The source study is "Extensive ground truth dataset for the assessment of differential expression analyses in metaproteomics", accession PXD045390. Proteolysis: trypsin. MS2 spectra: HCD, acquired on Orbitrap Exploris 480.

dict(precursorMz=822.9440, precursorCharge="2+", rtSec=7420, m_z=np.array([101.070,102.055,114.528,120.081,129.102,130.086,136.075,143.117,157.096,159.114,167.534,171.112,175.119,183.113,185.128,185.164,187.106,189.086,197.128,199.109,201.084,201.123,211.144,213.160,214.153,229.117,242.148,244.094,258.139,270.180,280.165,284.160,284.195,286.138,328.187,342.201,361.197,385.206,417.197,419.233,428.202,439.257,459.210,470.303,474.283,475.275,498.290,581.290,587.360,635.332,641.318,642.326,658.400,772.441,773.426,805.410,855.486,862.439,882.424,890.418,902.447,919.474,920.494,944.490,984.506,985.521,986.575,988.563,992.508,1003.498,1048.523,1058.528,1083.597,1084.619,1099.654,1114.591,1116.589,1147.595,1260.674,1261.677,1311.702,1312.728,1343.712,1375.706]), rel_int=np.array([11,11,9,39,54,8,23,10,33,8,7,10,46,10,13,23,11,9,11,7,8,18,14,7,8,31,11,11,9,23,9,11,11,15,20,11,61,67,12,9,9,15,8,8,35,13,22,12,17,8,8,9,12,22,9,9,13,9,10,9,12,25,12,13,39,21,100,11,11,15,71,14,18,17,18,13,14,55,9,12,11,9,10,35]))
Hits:
  GVIDLVEM(ox)NALIWR: 0.99
Modified residues: oxidation on M8
Molecular formula: C74H121N19O21S
Calculated monoisotopic mass: 1643.8705 Da
Precursor error: +1.8 ppm
Explained intensity: 45%
Backbone bonds with an ion: 12 of 13
Precursor neutral mass: 1643.873 Da
Residues the ladder does not order: G1-V2
What each peak is:
* 102.055 = imm E
* 129.102 = a2
* 157.096 = b2
* 175.119 = y1
* 270.180 = b3
* 328.187 = internal VID
* 342.201 = internal IDL
* 361.197 = y2
* 385.206 = b4
* 474.283 = y3
* 498.290 = b5
* 587.360 = y4
* 658.400 = y5
* 772.441 = y6
* 902.447 = y7-NH3
* 919.474 = y7
* 1048.523 = y8
* 1058.528 = b10
* 1083.597 = y9-CH4SO
* 1147.595 = y9
* 1260.674 = y10
* 1261.677 = y10 iso1
* 1311.702 = y11-CH4SO
* 1375.706 = y11